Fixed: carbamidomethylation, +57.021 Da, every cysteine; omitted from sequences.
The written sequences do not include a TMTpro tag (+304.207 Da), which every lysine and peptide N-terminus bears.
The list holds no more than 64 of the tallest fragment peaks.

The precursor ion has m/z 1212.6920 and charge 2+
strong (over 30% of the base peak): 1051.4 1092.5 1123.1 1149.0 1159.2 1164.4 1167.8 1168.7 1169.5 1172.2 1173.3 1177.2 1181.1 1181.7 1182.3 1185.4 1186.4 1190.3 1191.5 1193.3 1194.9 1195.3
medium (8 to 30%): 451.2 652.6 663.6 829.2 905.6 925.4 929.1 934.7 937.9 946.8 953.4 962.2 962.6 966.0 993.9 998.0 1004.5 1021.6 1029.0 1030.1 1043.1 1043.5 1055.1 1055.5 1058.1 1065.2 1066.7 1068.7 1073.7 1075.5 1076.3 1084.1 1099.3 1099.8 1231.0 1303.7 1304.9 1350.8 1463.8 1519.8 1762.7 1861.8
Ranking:
1. EGTQEILEVSELEVLK	0.90
Precursor mass error: +1.6 ppm
Share of listed intensity explained: 8%
Protein's organism: Streptomyces formicae
Precursor neutral mass: 2423.369 Da
Stretches of unproven order: E1-I6, E8-V9, S10-E11, L12-E13, V14-L15
What each peak is:
mz,ion
451.2,y1
663.6,y3
905.6,y5
962.6,b6
1075.5,b7
1303.7,b9
1519.8,b11
1304.9,b9+i

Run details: Taxonomy: Streptomyces formicae. Protein cleavage by trypsin. Acquisition: CID on Orbitrap Eclipse. Fragment m/z values are accurate only to about 0.5.